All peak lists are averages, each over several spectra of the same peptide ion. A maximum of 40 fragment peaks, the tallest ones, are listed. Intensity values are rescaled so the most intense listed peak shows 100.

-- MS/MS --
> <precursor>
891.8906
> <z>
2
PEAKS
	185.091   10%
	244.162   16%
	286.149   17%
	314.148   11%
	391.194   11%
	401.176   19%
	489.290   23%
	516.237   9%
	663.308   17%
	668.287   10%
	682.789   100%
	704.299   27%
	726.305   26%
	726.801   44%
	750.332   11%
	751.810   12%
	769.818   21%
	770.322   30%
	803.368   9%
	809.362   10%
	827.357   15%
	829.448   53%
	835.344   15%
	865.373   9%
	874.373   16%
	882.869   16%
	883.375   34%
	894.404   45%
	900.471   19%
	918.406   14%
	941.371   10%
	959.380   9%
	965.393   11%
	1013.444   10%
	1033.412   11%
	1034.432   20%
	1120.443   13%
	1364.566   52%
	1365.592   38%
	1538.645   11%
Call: LMSSPFSDDVDEESPK, 99%
PTMs: none
Calculated mass: 1781.7666 Da
Explained intensity: 66%
Cleavages seen: 11 of 15
Stretches of unproven order: D11-S14, P15-K16
Interpreted peaks:
y_2 244.162
y_6 704.299
y_7 803.368
y_8 918.406
y_9 1033.412
y_10 1120.443
y_12 1364.566
y_12^2 682.789
y_13^2 726.305
y_14 1538.645
y_14^2 769.818
y_15^2 835.344
b_5 516.237
b_6 663.308
b_7 750.332
b_8 865.373
b_3-H2O 314.148
b_4-H2O 401.176
p-H2O^2 882.869
p-NH3^2 883.375
SP internal 185.091
y_13^2 M+1 726.801
y_14^2 M+1 770.322
y_12 M+1 1365.592

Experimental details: Biological source: Zea mays. The data were collected using CID fragmentation.